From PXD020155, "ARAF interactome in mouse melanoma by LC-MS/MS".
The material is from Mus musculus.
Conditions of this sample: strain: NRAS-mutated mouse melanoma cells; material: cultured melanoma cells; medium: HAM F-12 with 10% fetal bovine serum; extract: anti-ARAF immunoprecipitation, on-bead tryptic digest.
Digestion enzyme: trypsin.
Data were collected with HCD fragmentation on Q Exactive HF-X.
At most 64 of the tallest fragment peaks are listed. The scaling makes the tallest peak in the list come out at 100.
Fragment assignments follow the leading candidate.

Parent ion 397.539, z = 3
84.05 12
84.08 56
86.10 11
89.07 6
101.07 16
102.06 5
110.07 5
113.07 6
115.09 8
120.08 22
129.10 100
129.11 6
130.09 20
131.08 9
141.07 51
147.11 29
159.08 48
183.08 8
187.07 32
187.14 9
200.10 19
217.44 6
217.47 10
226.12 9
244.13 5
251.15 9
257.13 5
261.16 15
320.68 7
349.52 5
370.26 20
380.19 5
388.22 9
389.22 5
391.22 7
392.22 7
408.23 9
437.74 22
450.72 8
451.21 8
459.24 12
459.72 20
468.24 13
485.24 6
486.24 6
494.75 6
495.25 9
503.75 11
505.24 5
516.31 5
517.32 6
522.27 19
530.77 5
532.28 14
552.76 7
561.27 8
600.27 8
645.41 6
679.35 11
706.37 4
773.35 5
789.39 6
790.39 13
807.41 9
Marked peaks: 147.11 -> y1 | 706.37 -> y6 | 437.74 -> y8++ | 159.08 -> b2 | 485.24 -> b6 | 129.10 -> y1-H2O | 130.09 -> y1-NH3 | 141.07 -> b2-H2O | 131.08 -> a2 | 84.05 -> E-H2O immonium | 84.08 -> K-NH3 immonium | 101.07 -> Q immonium | 102.06 -> E immonium
Assignment: GTSAPAKESSQK, good, 90%
Elemental formula: C48H83N15O20; Monoisotopic mass: 1189.5939 Da; Share of listed intensity explained: 44%; Cleavages seen: 4 of 11; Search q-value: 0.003; Species: Mus musculus; Precursor neutral mass: 1189.595 Da; Residues the ladder does not order: G1-T2, S3-A4, P5-A6, K7-Q11